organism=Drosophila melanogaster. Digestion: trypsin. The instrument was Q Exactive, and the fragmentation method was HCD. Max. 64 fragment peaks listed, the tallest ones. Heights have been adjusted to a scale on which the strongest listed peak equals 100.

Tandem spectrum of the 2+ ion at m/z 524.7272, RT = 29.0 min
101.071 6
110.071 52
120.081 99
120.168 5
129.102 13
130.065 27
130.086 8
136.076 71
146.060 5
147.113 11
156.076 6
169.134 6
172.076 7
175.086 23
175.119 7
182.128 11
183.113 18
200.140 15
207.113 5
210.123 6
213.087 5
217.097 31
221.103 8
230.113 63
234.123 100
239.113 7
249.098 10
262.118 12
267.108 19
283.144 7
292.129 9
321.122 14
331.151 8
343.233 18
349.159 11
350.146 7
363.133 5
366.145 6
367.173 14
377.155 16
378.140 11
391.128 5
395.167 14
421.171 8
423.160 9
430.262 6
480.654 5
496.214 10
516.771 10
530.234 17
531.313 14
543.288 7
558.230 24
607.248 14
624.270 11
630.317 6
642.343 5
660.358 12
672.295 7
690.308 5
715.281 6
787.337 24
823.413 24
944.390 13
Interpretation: NFYQEHPN
Match confidence: 99%
Other candidates: none found
PTMs: none | Elemental formula: C47H61N13O15 | Precursor error: -1.1 ppm | Explained intensity: 59% | Protein's organism: Drosophila melanogaster | Measured neutral mass: 1047.440 Da | Cleavage: one end was not made by the enzyme
Peak assignments: {"101.071": "imm Q", "110.071": "imm H", "120.081": "imm F", "136.076": "imm Y", "213.087": "y2-NH3", "230.113": "y2", "234.123": "a2", "239.113": "internal-EH-CO", "249.098": "internal-EH-H2O", "262.118": "b2", "267.108": "internal-EH", "292.129": "internal-YQ", "349.159": "y3-H2O", "350.146": "y3-NH3", "367.173": "y3", "377.155": "internal-QEH-H2O", "395.167": "internal-QEH", "421.171": "internal-YQE", "496.214": "y4", "558.230": "internal-YQEH", "607.248": "y5-NH3", "624.270": "y5", "787.337": "y6"}